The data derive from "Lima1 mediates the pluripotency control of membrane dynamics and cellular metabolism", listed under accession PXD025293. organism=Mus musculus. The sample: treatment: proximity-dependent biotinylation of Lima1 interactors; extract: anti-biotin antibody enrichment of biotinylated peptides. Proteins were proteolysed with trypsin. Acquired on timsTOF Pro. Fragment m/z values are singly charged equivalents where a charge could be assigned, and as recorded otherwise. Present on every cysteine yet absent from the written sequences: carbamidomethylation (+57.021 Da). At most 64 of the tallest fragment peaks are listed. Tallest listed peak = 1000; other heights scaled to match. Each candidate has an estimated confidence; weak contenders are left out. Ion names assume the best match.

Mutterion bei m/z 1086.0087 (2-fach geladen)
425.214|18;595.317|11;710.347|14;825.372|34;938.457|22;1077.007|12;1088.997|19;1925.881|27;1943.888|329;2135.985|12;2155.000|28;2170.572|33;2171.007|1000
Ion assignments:
m/z 425.21: y(3)
m/z 595.32: y(5)
m/z 710.35: y(6)
m/z 825.37: y(7)
m/z 938.46: y(8)
m/z 1943.89: y(17)
m/z 1925.88: y(17)-H2O
m/z 1077.01: parent-H2O²⁺
m/z 2171.01: parent
Leading candidate: NLPTM(ox)TTESLEIDDGLYSR
Reliability: high, 90%
Next best: -
Mods: oxidation on M5 | Formula: C91H147N23O36S | Bond coverage: 6 of 18 | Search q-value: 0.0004 | From protein: Ubiquitin-like modifier-activating enzyme 6 (Uba6, Q8C7R4) | Location: 28-46 | Neutral mass: 2170.003 Da